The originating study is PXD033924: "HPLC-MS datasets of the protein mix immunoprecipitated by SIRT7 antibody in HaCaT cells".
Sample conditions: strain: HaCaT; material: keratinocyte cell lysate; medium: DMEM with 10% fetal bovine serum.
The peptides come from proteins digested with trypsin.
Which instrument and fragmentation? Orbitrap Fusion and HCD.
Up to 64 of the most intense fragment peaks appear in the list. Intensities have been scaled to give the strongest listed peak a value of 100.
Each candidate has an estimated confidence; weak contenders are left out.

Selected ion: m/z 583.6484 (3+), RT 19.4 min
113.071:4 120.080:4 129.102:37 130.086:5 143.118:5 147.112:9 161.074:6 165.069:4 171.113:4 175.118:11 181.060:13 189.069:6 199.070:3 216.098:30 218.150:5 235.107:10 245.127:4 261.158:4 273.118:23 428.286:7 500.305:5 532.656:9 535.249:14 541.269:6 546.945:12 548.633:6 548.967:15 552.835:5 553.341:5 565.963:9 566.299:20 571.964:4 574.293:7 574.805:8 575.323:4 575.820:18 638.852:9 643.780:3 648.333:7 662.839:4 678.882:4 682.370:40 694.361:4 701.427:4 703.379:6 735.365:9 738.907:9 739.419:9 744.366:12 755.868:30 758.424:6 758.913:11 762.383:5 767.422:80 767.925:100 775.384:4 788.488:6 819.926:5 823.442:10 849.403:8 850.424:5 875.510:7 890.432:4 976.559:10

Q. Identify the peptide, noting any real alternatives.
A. SQGLSGDKTSGFRPIAK 99%

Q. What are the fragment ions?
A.
120.080 F immonium
129.102 y1-H2O
130.086 y1-NH3
147.112 y1
199.070 b2-NH3
216.098 b2
218.150 y2
245.127 a3
273.118 b3
428.286 y4
552.835 y10++
553.341 y10++ isotope
638.852 y12++
682.370 y13++
738.907 y14++
758.424 y15-H2O++
758.913 y15-NH3++
767.422 y15++
767.925 y15++ isotope
788.488 y7
875.510 y8
976.559 y9